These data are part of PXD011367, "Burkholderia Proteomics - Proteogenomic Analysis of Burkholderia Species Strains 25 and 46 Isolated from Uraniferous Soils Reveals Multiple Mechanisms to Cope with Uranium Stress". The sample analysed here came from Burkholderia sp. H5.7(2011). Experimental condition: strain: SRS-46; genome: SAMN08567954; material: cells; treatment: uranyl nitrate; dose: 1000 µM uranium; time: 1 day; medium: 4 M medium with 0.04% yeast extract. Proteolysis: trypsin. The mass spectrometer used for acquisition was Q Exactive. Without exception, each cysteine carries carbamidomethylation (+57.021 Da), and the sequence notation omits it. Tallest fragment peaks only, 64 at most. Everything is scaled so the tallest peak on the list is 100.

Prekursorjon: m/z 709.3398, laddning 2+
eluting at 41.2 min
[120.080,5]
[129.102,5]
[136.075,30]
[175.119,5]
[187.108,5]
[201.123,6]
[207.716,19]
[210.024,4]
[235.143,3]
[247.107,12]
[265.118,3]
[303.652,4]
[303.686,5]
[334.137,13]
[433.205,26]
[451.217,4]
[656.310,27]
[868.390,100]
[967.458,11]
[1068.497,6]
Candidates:
1. VSYTVPDYFNGR [99%]
Mods: none
Theoretical neutral mass: 1416.6674 Da
Error: -1.6 ppm
Explained intensity: 81%
Bond coverage: 6 of 11
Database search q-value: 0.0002
Precursor neutral mass: 1416.665 Da
Order not shown by the fragments: V1-S2, P6-D7, Y8-G11
Peak annotations: Imm-F = 120.080, Imm-Y = 136.075, y1 = 175.119, b2 = 187.108, TV internal = 201.123, YT-H2O internal = 247.107, YT internal = 265.118, b4-H2O = 433.205, b4 = 451.217, y5 = 656.310, y7 = 868.390, y8 = 967.458, y9 = 1068.497